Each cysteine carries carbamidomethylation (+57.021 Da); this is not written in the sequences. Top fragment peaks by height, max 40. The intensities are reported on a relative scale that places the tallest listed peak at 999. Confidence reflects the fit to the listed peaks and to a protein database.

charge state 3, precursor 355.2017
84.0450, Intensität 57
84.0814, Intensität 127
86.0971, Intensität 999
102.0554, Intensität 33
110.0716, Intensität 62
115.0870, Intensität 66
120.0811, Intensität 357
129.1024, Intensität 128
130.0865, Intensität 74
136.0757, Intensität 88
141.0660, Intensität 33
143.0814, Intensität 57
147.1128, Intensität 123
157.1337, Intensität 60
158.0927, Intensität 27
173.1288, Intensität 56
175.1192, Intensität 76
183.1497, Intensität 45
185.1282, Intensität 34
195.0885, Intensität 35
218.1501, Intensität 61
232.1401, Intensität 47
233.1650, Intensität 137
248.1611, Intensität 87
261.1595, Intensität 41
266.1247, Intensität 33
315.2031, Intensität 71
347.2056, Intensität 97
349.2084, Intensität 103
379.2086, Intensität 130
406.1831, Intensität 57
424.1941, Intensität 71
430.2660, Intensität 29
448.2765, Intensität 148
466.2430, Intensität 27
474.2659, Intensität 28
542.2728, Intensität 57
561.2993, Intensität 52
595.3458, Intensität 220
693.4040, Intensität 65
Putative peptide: LAADPLQHAK - fairly confident
Mods: none
Formula: C47H78N14O14
Backbone bonds with an ion: 4 of 9
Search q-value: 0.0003
Protein: Nesprin-2 (Syne2, Q6ZWQ0)
Position in protein: 4744-4753
Protein's organism: Mus musculus
Neutral mass: 1062.583 Da
What each peak is: 86.10: L/I immonium, 129.10: y1-H2O, 84.08: K-NH3 immonium, 147.11: y1, 347.21: y6²⁺, 130.09: y1-NH3, 693.40: y6, 110.07: H immonium, 218.15: y2, 157.13: a2, 84.05: Q-NH3 immonium, 185.13: b2, 466.24: y4-NH3
Probably co-isolated: GHASAPYFGR (3+, m/z 354.84): 175.12: y1, 195.09: b2, 232.14: y2, 266.12: b3, 379.21: y3, 424.19: b5, 542.27: y4

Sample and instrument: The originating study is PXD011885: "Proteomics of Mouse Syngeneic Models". Sample: Mus musculus. Proteins were cut into peptides with trypsin. Mass spectrometer: Q Exactive. Fragmentation method: HCD.